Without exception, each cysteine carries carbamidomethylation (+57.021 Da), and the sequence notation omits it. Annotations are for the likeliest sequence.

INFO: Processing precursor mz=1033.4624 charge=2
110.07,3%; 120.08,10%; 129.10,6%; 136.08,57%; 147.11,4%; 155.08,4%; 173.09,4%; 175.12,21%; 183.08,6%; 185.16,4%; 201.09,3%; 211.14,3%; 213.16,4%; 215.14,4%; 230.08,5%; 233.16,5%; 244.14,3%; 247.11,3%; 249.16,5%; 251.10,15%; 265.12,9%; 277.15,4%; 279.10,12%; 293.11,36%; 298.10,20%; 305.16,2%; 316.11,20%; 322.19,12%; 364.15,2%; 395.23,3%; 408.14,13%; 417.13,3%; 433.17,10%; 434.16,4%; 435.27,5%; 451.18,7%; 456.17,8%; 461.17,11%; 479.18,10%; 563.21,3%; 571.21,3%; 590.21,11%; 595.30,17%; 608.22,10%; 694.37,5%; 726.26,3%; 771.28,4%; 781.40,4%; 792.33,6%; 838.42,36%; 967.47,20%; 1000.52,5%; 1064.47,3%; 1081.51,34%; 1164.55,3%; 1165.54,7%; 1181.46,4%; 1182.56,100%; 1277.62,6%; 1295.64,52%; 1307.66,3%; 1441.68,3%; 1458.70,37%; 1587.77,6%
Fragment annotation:
| m/z | ion |
|---|---|
| 175.12 | y1 +R |
| 322.19 | y2 +F |
| 435.27 | y3 +I |
| 595.30 | y4 +C |
| 694.37 | y5 +V |
| 781.40 | y6 +S |
| 838.42 | y7 +G |
| 967.47 | y8 +E |
| 1081.51 | y9 +N |
| 1182.56 | y10 +T |
| 1295.64 | y11 +I |
| 1458.70 | y12 +Y |
| 201.09 | b2 +EA |
| 316.11 | b3 +D |
| 479.18 | b4 +Y |
| 608.22 | b5 +E |
| 771.28 | b6 +Y |
| 305.16 | y2-NH3 |
| 1064.47 | y9-NH3 |
| 1164.55 | y10-H2O |
| 1165.54 | y10-NH3 |
| 1277.62 | y11-H2O |
| 1441.68 | y12-NH3 |
| 183.08 | b2-H2O |
| 298.10 | b3-H2O |
| 461.17 | b4-H2O |
| 590.21 | b5-H2O |
| 173.09 | a2 |
| 451.18 | a4 |
| 215.14 | int IT |
| 249.16 | int YI-CO |
| 251.10 | int DY-CO |
| 265.12 | int YE-CO |
| 277.15 | int YI |
| 279.10 | int DY |
| 293.11 | int YE |
| 408.14 | int DYE |
| 456.17 | int YEY |
| 571.21 | int DYEY |
| 120.08 | imm(F) |
| 136.08 | imm(Y) |
Potential peptides:
* EADYEYITNEGSVCIFR	99%
Modified residues: only the fixed ones; Molecular formula: C90H132N22O32S; Calculated mass: 2064.9099 Da; Error: +0.2 ppm; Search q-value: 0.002; Precursor neutral mass: 2064.910 Da; Order not fixed by the main ion series: E1-A2

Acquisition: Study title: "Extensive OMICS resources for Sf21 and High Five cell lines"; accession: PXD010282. Organisms in this study: Spodoptera frugiperda and Trichoplusia ni. Sample conditions: strain: Sf21; material: cells; extract: tryptic peptides, high pH reversed-phase prefractionated; method: MaxQuant Andromeda peak list, HCD FTMS. Digestion was done with trypsin. Where isotope peaks gave a fragment's charge, it was converted to its singly charged m/z.